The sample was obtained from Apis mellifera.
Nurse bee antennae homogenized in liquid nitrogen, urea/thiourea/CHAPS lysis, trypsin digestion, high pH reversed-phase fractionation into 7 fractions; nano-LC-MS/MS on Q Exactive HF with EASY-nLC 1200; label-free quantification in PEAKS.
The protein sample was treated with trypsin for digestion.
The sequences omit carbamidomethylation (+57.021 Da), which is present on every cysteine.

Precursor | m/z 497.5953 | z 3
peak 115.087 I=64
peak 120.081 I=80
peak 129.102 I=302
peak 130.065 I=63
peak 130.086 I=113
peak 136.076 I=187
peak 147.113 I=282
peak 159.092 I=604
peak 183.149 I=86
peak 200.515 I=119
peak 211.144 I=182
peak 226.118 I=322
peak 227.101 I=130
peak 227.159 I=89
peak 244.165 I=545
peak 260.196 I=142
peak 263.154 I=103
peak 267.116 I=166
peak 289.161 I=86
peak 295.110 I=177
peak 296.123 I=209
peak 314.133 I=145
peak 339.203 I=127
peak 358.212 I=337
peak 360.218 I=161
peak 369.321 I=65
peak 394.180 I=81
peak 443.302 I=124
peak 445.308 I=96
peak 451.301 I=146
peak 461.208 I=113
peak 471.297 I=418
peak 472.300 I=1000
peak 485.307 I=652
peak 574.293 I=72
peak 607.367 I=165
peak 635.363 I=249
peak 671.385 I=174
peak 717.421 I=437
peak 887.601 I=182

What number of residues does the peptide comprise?
The peptide is 12 residues long.

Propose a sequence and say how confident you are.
{"MYVPESLWPQIK": "99%"}

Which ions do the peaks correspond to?
129.10 y1-H2O | 130.09 y1-NH3 | 136.08 Y immonium | 147.11 y1 | 159.09 W immonium | 260.20 y2 | 267.12 a2 | 295.11 b2 | 296.12 internal PES-H2O | 314.13 internal PES | 339.20 internal PQI | 394.18 b3 | 485.31 y4 | 671.39 y5